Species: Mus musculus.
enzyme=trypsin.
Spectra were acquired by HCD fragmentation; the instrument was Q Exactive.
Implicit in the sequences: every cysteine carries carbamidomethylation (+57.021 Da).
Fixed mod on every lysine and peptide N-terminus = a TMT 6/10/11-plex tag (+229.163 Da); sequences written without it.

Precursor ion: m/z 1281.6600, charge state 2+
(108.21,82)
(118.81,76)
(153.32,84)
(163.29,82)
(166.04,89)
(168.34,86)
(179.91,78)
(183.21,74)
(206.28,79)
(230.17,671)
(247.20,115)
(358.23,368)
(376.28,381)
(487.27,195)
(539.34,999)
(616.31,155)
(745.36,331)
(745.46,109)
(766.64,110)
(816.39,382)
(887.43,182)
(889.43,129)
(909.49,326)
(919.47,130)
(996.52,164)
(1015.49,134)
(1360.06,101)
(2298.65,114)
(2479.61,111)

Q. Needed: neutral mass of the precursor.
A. Applying (m/z − 1.00728) × 2 yields 2561.305 Da.

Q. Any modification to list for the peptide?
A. No, nothing to report.

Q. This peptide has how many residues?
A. The peptide is 20 residues long.

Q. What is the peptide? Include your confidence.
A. QEEEAAQQGPAVVSPASDYK
Conf.: 99%
Could also be: none

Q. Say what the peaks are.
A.
376.28,y1
539.34,y2
909.49,y6
996.52,y7
358.23,b1
487.27,b2
616.31,b3
745.36,b4
816.39,b5
887.43,b6
1015.49,b7
230.17,whole tag